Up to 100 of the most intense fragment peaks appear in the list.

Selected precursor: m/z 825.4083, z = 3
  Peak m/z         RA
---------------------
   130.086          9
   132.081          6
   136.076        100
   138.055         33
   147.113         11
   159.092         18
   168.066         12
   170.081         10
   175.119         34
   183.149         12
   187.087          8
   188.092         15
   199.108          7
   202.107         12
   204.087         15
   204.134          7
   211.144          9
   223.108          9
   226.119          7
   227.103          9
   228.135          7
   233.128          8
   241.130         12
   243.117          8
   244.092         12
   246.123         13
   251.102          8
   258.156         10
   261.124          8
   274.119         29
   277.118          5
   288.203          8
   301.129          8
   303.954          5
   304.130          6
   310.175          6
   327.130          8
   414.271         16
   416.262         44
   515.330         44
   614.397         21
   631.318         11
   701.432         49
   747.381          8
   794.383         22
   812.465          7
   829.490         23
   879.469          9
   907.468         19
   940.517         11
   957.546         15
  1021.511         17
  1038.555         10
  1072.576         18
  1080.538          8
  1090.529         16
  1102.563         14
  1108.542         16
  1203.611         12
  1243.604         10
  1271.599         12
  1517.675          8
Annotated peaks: {"175.119": "y1", "288.203": "y2", "416.262": "y4", "515.330": "y5", "614.397": "y6", "701.432": "y7", "829.490": "y8", "957.546": "y9", "1072.576": "y10", "1203.611": "y11", "258.156": "b2", "631.318": "b5", "794.383": "b6", "907.468": "b7", "1021.511": "b8", "1108.542": "b9", "1271.599": "b10", "1517.675": "b12", "812.465": "y8-NH3", "940.517": "y9-NH3", "241.130": "b2-NH3", "1090.529": "b9-H2O", "879.469": "a7", "1243.604": "a10", "199.108": "int. PE-CO", "223.108": "int. SY-CO", "227.103": "int. PE", "228.135": "int. LN", "244.092": "int. DQ", "251.102": "int. SY", "277.118": "int. EF", "136.076": "imm Y"}
Suggested sequence: TRPEFYLNSYMDQQSVVGAIR
Probability correct: 99%
Chemical formula: C109H168N30O34S
Calculated monoisotopic mass: 2473.2060 Da
Precursor error: -1.2 ppm
Matched intensity: 64%
From protein: Collagen alpha-3(VI) chain (COL6A3, A0A5F5PTP6)
Protein positions: 1182-1202
Measured neutral mass: 2473.203 Da
Residues the ladder does not order: T1-R2, P3-F5, G18-A19

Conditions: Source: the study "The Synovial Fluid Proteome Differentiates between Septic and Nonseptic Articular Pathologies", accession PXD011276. The sample under study is from Equus caballus. The study profiles the equine synovial fluid proteome to find protein markers that separate septic from non-septic joint disease, and osteoarthritis from osteochondrosis. Synovial fluid from clinically diagnosed horses and from healthy abattoir joints was compared by label-free quantitative proteomics. The runs here cover the healthy, osteoarthritis and osteochondrosis groups. Recorded for this sample: material: synovial fluid; health: osteochondrosis; extract: ProteoMiner low-abundance protein enrichment, on-bead tryptic digest. The digest was prepared with trypsin. Recorded on Q Exactive.